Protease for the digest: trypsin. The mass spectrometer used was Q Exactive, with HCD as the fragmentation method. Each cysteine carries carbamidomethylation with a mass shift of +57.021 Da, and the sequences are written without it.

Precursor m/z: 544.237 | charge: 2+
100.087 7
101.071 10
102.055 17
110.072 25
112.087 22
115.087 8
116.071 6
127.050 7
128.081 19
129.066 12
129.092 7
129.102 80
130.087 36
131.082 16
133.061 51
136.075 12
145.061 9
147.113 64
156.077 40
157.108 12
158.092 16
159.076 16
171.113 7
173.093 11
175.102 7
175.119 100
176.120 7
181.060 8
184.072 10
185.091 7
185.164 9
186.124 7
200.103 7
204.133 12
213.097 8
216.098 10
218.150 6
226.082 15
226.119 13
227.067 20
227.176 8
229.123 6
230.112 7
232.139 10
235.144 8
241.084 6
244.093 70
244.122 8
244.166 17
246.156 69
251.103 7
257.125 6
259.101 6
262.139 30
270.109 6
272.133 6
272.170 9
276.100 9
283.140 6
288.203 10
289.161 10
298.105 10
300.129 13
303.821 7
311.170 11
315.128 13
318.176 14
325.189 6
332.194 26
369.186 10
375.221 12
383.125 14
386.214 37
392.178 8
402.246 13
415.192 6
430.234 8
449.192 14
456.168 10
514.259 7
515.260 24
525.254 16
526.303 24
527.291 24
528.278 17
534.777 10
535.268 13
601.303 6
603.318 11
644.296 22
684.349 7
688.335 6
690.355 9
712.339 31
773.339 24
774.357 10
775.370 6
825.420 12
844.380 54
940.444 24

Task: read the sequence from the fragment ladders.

Taking the precursor at m/z 544.237 with its charge of 2+, we get a neutral mass of 1086.459 Da.

y series, reading in from the C-terminus, initial value water plus a proton (19.018):
y1 175.119: +156.101 = R
y2 289.161: +114.042 = N
y3 386.214: +97.053 = P
y4 515.260: +129.046 = E
y5 644.296: +129.036 = E
y6 773.339: +129.043 = E
y7 844.380: +71.041 = A
MH+ - last y ion: 243.09 = a gap consistent with D + Q, or E + N, or G + W

b series read N-terminus first; origin at a proton (1.007):
b2 244.093: +243.086 = a gap consistent with D + Q, or E + N, or G + W
b3 315.128: +71.035 = A

Sequence with mass gaps: (243.086 Da)AEEEPNR.

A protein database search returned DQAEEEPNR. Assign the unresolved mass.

243.086 Da is DQ, whose residues add up to 243.086.
Peptide mass: 1086.458 Da (calculated).

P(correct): 99%
Peak identities: {"175.12": "y1+", "244.09": "b2+", "844.38": "y7+", "386.21": "y3+", "515.26": "y4+", "773.34": "y6+", "112.09": "Imm-R-NH3", "644.30": "y5+", "227.07": "b2-NH3+", "102.06": "Imm-E", "158.09": "y1-NH3+", "226.08": "b2-H2O+", "315.13": "b3+", "157.11": "y1-H2O+", "289.16": "y2+", "101.07": "Imm-Q", "369.19": "y3-NH3+", "216.10": "a2+", "298.11": "b3-NH3+", "272.13": "y2-NH3+"}